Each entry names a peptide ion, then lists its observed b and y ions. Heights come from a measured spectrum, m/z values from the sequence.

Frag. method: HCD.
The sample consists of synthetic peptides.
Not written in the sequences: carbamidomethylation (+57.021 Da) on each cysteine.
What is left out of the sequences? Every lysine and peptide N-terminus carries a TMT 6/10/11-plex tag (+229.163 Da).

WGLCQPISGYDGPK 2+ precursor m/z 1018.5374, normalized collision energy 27
376.276 50 y1
416.250 130 b1
473.271 30 b2
473.328 60 y2
530.350 999 y3
586.355 100 b3
645.377 60 y4
746.386 80 b4
808.440 20 y5
865.462 60 y6
874.444 210 b5
952.494 80 y7
1084.581 60 b7
1162.631 130 y9
1171.613 30 b8
1290.689 20 y10
1391.698 10 b10
1450.720 20 y11
1506.725 130 b11
1620.825 10 y13

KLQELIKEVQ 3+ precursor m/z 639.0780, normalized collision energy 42
147.076 250 y1
246.145 70 y2
294.218 330 b1++
350.760 190 b2++
414.789 440 b3++
479.310 999 b4++
479.810 490 y6++
535.852 659 b5++
587.428 170 b1
592.394 260 b6++
700.512 60 b2
732.445 250 y4
771.023 40 b7++
828.571 50 b3
835.545 30 b8++
845.529 110 y5
957.613 180 b4
958.613 140 y6
1070.697 140 b5
1087.656 40 y7
1183.781 90 b6
1215.715 30 y8
1328.799 40 y9

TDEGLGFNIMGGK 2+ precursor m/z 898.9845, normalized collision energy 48
331.218 250 b1
376.276 150 y1
433.297 140 y2
446.245 999 b2
490.319 320 y3
575.287 380 b3
621.359 200 y4
632.309 460 b4
734.443 50 y5
745.393 190 b5
802.414 280 b6
848.486 10 y6
949.483 80 b7
995.555 20 y7
1052.576 10 y8
1063.526 160 b8
1176.610 10 b9